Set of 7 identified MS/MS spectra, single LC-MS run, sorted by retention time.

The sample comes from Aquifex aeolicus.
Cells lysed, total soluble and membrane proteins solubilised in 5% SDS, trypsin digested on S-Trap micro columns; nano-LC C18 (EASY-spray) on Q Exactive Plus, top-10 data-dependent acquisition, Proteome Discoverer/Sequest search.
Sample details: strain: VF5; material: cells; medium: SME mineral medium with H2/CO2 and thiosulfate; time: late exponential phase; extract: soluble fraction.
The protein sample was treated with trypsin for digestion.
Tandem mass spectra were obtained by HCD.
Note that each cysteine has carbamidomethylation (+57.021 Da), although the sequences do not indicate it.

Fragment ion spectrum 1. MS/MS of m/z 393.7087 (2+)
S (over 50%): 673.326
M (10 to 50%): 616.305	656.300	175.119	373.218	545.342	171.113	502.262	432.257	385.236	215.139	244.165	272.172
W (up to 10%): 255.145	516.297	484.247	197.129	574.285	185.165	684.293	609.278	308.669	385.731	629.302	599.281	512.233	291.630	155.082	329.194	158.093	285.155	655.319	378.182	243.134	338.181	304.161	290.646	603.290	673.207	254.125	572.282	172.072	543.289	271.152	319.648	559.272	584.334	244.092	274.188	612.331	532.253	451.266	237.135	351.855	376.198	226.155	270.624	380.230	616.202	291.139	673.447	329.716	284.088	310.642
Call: LGNETPR
Match probability: 0.99
Mods: none | Residues whose order the peaks leave open: none
Annotated peaks: 158.093 (y1-NH3) | 171.113 (b2) | 172.072 (internal-GN) | 175.119 (y1) | 244.092 (internal-NE) | 255.145 (y2-NH3) | 272.172 (y2) | 285.155 (b3) | 373.218 (y3) | 484.247 (y4-H2O) | 502.262 (y4) | 599.281 (y5-NH3) | 616.305 (y5) | 655.319 (y6-H2O) | 656.300 (y6-NH3) | 673.326 (y6)

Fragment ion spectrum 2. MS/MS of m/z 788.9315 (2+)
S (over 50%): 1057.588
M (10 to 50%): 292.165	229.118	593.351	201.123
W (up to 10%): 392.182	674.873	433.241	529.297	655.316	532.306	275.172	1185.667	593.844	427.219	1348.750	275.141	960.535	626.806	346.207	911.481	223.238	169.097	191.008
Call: VEYKPSEIVVSAGAK
Match probability: 0.99
Mods: none | Residues whose order the peaks leave open: V1-E2, S6-V9, G13-K15
Annotated peaks: 201.123 (a2) | 229.118 (b2) | 275.172 (y3) | 292.165 (internal-YK) | 346.207 (y4) | 392.182 (b3) | 427.219 (internal-PSEI) | 433.241 (y5) | 529.297 (y11++) | 532.306 (y6) | 593.351 (y12++) | 674.873 (y13++) | 960.535 (y10) | 1057.588 (y11) | 1348.750 (y13)

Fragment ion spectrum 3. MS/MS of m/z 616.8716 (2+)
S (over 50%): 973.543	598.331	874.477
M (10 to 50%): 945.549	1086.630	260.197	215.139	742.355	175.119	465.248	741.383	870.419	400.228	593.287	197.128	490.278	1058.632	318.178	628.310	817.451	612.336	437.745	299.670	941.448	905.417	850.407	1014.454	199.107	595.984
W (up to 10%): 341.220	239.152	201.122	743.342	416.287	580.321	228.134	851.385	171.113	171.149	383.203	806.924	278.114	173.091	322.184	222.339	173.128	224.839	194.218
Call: VRFETLAGVIK
Match probability: 0.90
Mods: none | Residues whose order the peaks leave open: V1-A7
Annotated peaks: 228.134 (internal-AGV) | 239.152 (b2-NH3) | 260.197 (y2) | 341.220 (internal-LAGV) | 400.228 (b7-H2O++) | 416.287 (y4) | 437.745 (b8++) | 817.451 (b7) | 874.477 (b8) | 945.549 (a9) | 973.543 (b9) | 1058.632 (a10) | 1086.630 (b10)
Further peaks fit a co-eluting peptide: KPAESVEEAYNYFGNK (3+), giving 318.178 (y3) | 465.248 (y4) | 612.336 (b6) | 628.310 (y5) | 741.383 (b7) | 742.355 (y6) | 870.419 (b8) | 905.417 (y7)

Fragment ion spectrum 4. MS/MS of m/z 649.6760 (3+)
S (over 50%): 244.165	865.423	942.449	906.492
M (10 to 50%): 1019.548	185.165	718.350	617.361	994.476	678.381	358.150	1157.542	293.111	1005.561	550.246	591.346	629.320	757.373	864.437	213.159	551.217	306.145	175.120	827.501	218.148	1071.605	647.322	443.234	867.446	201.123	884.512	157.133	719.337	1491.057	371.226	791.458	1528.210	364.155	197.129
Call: KELEEQGQVDLSYAIPK
Match probability: 0.99
Mods: none | Residues whose order the peaks leave open: K1-L3, G7-Q8, Y13-I15, P16-K17
Annotated peaks: 244.165 (y2) | 371.226 (b3) | 591.346 (y5) | 629.320 (b5) | 678.381 (y6) | 757.373 (b6) | 791.458 (y7) | 906.492 (y8) | 942.449 (b8) | 1005.561 (y9)

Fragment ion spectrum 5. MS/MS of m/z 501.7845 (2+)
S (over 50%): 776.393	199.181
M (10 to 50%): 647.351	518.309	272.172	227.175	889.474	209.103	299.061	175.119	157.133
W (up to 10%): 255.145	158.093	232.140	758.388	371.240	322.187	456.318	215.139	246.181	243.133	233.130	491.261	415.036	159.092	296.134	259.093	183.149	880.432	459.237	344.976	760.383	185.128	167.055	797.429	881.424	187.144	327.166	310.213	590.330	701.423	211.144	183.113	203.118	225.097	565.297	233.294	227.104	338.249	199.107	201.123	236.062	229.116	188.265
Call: LLEEFVPR
Match probability: 0.99
Mods: none | Residues whose order the peaks leave open: none
Annotated peaks: 158.093 (y1-NH3) | 175.119 (y1) | 199.181 (a2) | 215.139 (internal-LE-CO) | 227.175 (b2) | 243.133 (internal-LE) | 255.145 (y2-NH3) | 259.093 (internal-EE) | 272.172 (y2) | 371.240 (y3) | 518.309 (y4) | 647.351 (y5) | 758.388 (y6-H2O) | 776.393 (y6) | 889.474 (y7)

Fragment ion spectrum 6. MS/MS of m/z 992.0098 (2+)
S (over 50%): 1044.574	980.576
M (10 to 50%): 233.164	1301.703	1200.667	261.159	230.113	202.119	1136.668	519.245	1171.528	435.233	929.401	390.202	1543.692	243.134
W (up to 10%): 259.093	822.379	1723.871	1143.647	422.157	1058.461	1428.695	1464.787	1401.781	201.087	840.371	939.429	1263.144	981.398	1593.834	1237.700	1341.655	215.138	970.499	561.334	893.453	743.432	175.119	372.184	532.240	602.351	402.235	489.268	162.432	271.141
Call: FIEEYTGVPVVM[Oxidation]LSTGPK
Match probability: 0.99
Mods: oxidation on M12 | Residues whose order the peaks leave open: F1-I2, P9-M12, T15-K18
Annotated peaks: 215.138 (internal-IE-CO) | 233.164 (a2) | 243.134 (internal-IE) | 259.093 (internal-EE) | 261.159 (b2) | 390.202 (b3) | 402.235 (y4) | 422.157 (internal-EEY) | 489.268 (y5) | 519.245 (b4) | 602.351 (y6) | 822.379 (b7-H2O) | 840.371 (b7) | 980.576 (y10-CH4SO) | 1044.574 (y10) | 1136.668 (y12-CH4SO) | 1143.647 (y11) | 1200.667 (y12) | 1301.703 (y13) | 1464.787 (y14) | 1593.834 (y15)

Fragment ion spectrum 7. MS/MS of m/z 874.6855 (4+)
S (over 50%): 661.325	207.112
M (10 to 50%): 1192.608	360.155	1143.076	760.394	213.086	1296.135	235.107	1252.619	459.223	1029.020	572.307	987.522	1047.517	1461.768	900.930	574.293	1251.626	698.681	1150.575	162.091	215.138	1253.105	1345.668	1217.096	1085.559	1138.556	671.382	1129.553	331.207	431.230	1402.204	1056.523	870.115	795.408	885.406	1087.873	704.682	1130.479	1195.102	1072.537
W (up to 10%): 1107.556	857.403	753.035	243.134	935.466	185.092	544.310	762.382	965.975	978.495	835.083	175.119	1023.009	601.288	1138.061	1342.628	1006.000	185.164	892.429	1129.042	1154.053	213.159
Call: FSPDFVLVSAGYDLHRDDPLTYLNVSNEGVR
Match probability: 0.99
Mods: none | Residues whose order the peaks leave open: F1-S2, P3-V6, G11-D18, P19-L20, L23-N24, N27-E28, G29-V30
Annotated peaks: 175.119 (y1) | 185.092 (internal-SP) | 185.164 (internal-VL-CO) | 207.112 (a2) | 213.086 (internal-PD) | 213.159 (internal-VL) | 215.138 (internal-LT) | 235.107 (b2) | 331.207 (y3) | 360.155 (internal-PDF) | 459.223 (internal-PDFV) | 572.307 (internal-PDFVL) | 574.293 (y5) | 661.325 (y6) | 760.394 (y7) | 857.403 (y8-NH3) | 987.522 (y9) | 1087.873 (y29+++) | 1150.575 (y10) | 1217.096 (y21++) | 1251.626 (y11) | 1252.619 (y22++) | 1296.135 (y23++) | 1345.668 (y24++) | 1402.204 (y25++) | 1461.768 (y13)